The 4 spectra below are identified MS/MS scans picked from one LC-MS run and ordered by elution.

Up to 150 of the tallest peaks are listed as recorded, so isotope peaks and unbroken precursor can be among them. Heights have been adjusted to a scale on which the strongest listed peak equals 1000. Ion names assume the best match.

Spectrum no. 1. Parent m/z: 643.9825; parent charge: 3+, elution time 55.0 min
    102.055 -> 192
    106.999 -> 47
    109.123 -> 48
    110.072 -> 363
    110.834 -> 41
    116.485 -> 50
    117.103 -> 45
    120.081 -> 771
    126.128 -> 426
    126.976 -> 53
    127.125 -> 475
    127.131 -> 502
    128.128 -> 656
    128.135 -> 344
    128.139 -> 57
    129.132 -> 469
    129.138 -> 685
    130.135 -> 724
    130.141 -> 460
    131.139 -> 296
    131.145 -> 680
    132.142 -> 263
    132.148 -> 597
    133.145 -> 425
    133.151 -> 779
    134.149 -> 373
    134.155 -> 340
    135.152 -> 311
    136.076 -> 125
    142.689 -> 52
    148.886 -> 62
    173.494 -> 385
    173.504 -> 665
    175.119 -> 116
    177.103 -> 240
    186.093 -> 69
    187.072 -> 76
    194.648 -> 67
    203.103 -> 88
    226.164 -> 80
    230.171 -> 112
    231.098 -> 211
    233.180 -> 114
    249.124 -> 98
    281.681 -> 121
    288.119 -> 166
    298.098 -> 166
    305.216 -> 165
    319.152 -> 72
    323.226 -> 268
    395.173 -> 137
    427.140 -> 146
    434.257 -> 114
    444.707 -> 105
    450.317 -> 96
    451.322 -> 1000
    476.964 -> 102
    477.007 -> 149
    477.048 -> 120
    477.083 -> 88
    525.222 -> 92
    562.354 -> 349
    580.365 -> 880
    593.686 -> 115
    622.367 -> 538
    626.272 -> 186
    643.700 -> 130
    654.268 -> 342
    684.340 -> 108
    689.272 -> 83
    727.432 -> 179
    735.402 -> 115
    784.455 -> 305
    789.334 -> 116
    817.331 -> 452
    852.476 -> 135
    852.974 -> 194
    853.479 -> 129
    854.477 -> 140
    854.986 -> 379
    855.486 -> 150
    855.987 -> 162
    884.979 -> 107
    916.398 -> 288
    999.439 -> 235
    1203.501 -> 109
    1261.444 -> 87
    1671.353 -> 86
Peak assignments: immonium E (102.055); immonium H (110.072); immonium F (120.081); tag reporter (126.128); tag reporter (127.125); tag reporter (127.131); tag reporter (128.128); tag reporter (128.135); tag reporter (128.139); tag reporter (129.132); tag reporter (129.138); tag reporter (130.135); tag reporter (130.141); tag reporter (131.139); tag reporter (131.145); tag reporter (132.142); tag reporter (132.148); tag reporter (133.145); tag reporter (133.151); tag reporter (134.149); tag reporter (134.155); tag reporter (135.152); immonium Y (136.076); EG internal (187.072); TE-CO internal (203.103); y1(2+) (226.164); TE internal (231.098); y2-H2O(2+) (281.681); TEG internal (288.119); C(+57.02)H internal (298.098); cleaved tag (305.216); C(+57.02)HE internal (427.140); y1 (451.322); b4 (525.222); y2-H2O (562.354); y2 (580.365); a5 (626.272); b5 (654.268); y3 (727.432); y4 (784.455); a6 (789.334); b6 (817.331); b7 (916.398); b8-H2O (999.439); b10 (1203.501)
Likeliest peptide: VQC(+57.02)HEYVTEGFEK(+304.21)
Conf.: firm, 99%
Close rivals: none
Mass error: -0.3 ppm; Intensity explained: 72%; Taxon: Mus musculus; Stretches of unproven order: V1-H4, T8-E9

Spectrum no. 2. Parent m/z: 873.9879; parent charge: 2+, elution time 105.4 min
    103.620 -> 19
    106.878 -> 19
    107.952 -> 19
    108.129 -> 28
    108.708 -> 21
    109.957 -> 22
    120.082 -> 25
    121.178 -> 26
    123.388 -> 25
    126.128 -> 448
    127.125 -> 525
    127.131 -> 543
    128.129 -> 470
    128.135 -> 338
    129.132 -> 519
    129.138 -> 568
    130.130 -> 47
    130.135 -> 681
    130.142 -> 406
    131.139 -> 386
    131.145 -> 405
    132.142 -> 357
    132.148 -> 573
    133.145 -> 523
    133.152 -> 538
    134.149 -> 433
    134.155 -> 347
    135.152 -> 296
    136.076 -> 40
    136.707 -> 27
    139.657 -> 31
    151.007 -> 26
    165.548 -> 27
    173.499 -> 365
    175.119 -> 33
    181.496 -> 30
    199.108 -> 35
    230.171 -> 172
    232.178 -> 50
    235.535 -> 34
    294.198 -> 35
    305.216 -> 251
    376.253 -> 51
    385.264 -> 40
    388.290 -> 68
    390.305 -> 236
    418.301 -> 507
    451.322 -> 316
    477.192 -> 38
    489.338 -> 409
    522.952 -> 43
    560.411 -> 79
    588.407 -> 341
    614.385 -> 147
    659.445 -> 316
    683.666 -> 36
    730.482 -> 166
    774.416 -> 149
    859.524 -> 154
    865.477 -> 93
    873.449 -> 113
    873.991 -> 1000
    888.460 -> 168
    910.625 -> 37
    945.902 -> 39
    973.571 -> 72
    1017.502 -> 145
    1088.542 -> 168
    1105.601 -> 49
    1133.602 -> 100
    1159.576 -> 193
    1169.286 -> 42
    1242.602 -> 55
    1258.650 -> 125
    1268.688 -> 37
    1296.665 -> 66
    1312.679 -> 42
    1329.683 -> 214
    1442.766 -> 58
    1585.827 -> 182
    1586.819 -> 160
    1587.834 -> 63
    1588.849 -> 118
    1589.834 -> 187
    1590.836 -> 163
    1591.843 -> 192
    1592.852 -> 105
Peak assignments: tag reporter (126.128); tag reporter (127.125); tag reporter (127.131); tag reporter (128.129); tag reporter (128.135); tag reporter (129.132); tag reporter (129.138); tag reporter (130.130); tag reporter (130.135); tag reporter (130.142); tag reporter (131.139); tag reporter (131.145); tag reporter (132.142); tag reporter (132.148); tag reporter (133.145); tag reporter (133.152); tag reporter (134.149); tag reporter (134.155); tag reporter (135.152); immonium Y (136.076); cleaved tag (305.216); a1 (390.305); b1 (418.301); y1 (451.322); b2 (489.338); a3 (560.411); b3 (588.407); y2 (614.385); b4 (659.445); b5 (730.482); y3 (774.416); b6 (859.524); parent-NH3(2+) (865.477); parent(2+) (873.991); y4 (888.460); b7 (973.571); y5 (1017.502); y6 (1088.542); a8 (1105.601); b8 (1133.602); y7 (1159.576); y8 (1258.650); b9 (1296.665); y9 (1329.683)
Likeliest peptide: (+304.21)-IAVAAQ(+0.98)NC(+57.02)YK(+304.21)
Conf.: firm, 99%
Close rivals: none
Mass error: -1.1 ppm; Intensity explained: 83%; Taxon: Mus musculus; Stretches of unproven order: none

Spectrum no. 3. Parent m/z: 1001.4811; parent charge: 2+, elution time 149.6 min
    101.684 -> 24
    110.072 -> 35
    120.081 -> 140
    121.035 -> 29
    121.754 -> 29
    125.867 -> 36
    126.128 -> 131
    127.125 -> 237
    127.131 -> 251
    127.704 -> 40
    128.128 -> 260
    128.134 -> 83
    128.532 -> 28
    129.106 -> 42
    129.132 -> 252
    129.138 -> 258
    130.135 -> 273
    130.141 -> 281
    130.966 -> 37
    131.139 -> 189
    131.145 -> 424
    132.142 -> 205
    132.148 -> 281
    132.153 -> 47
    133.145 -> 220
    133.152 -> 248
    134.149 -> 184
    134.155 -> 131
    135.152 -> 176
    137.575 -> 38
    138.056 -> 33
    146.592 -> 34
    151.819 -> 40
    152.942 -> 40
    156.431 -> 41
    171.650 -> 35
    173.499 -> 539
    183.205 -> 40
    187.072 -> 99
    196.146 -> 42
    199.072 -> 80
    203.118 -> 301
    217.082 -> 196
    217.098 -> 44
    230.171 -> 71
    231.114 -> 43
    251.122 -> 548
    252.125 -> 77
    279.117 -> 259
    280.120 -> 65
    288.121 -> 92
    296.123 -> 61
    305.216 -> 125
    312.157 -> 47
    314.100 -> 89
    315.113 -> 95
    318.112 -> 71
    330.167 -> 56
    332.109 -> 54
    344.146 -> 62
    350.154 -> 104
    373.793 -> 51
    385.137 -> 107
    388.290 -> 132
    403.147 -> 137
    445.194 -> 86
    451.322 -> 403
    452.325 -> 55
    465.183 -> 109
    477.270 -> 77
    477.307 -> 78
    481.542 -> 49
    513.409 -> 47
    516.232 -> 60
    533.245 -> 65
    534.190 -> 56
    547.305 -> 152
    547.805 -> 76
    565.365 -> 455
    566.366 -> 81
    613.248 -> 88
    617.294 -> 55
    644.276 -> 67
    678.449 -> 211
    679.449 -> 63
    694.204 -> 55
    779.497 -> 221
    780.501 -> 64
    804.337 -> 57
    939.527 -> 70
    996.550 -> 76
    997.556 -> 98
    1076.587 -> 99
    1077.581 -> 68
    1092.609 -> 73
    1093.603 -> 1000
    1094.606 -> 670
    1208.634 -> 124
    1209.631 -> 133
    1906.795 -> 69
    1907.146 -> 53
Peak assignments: immonium F (120.081); tag reporter (126.128); tag reporter (127.125); tag reporter (127.131); tag reporter (128.128); tag reporter (128.134); tag reporter (129.132); tag reporter (129.138); tag reporter (130.135); tag reporter (130.141); tag reporter (131.139); tag reporter (131.145); tag reporter (132.142); tag reporter (132.148); tag reporter (132.153); tag reporter (133.145); tag reporter (133.152); tag reporter (134.149); tag reporter (134.155); tag reporter (135.152); AD internal (187.072); DT-H2O internal (199.072); DT internal (217.082); a2 (251.122); a2 isotope (252.125); b2 (279.117); b2 isotope (280.120); ADT internal (288.121); cleaved tag (305.216); TDL-H2O internal (312.157); DTD-H2O internal (314.100); PGC(+57.02) internal (315.113); MAD internal (318.112); TDL internal (330.167); DTD internal (332.109); DLD internal (344.146); b3 (350.154); ADTD internal (403.147); DTDL internal (445.194); y1 (451.322); y1 isotope (452.325); b4 (465.183); y7(2+) (547.305); y7(2+) isotope (547.805); y2 (565.365); y2 isotope (566.366); y3 (678.449); y3 isotope (679.449); y4 (779.497); y4 isotope (780.501); y5 (939.527); y6 (996.550); y7 (1093.603); y7 isotope (1094.606); y8 (1208.634); y8 isotope (1209.631)
Likeliest peptide: FMADTDLDPGC(+57.02)TLNK(+304.21)
Conf.: firm, 99%
Close rivals: none
Mass error: -1.6 ppm; Intensity explained: 77%; Taxon: Mus musculus; Stretches of unproven order: F1-M2, T5-L7

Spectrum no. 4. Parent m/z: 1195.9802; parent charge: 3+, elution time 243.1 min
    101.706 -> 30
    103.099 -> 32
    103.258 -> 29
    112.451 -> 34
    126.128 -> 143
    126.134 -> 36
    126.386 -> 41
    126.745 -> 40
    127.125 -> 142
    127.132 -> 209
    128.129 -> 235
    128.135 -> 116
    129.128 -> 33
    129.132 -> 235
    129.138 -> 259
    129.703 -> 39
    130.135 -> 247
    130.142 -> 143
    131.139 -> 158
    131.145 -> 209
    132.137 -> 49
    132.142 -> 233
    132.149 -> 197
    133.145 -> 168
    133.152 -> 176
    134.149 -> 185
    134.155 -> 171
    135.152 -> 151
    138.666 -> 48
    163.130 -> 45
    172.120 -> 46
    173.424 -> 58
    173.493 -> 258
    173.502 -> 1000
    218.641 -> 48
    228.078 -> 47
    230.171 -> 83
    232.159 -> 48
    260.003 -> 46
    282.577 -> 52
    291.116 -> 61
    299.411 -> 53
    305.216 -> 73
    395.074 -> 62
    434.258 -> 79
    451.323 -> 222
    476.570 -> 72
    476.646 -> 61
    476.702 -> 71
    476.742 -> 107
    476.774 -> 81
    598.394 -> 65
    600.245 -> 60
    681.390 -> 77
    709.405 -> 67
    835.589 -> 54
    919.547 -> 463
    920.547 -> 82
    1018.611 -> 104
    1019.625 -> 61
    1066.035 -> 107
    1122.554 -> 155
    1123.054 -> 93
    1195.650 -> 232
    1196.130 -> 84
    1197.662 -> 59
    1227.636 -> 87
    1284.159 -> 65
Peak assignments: tag reporter (126.128); tag reporter (126.134); tag reporter (127.125); tag reporter (127.132); tag reporter (128.129); tag reporter (128.135); tag reporter (129.128); tag reporter (129.132); tag reporter (129.138); tag reporter (130.135); tag reporter (130.142); tag reporter (131.139); tag reporter (131.145); tag reporter (132.137); tag reporter (132.142); tag reporter (132.149); tag reporter (133.145); tag reporter (133.152); tag reporter (134.149); tag reporter (134.155); tag reporter (135.152); cleaved tag (305.216); y1 (451.323); b3 (681.390); y3 (709.405); y5 (919.547); y5 isotope (920.547); y6 (1018.611); b14(2+) (1122.554); b14(2+) isotope (1123.054); parent(3+) (1195.650); b16(2+) (1227.636); b17(2+) (1284.159)
Likeliest peptide: (+304.21)-FTQVDDNK(+304.21)EEEGENPLLVPLEEK(+304.21) with an M+1 precursor
Conf.: good, 90%
Close rivals: none
Intensity explained: 62%; Taxon: Mus musculus; Stretches of unproven order: F1-Q3, V4-N14, P15-L16, P19-L20

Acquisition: Sample species: Mus musculus. Cells lysed in 2% SDS/TCEP buffer with protease and phosphatase inhibitors, boiled, clarified; protein digested and analysed by LC-MS/MS on an Orbitrap Fusion, likely isobaric-labelled multiplexes with peptide fractions. The proteins had been digested by trypsin. Mass spectrometer Orbitrap Fusion, fragmentation HCD.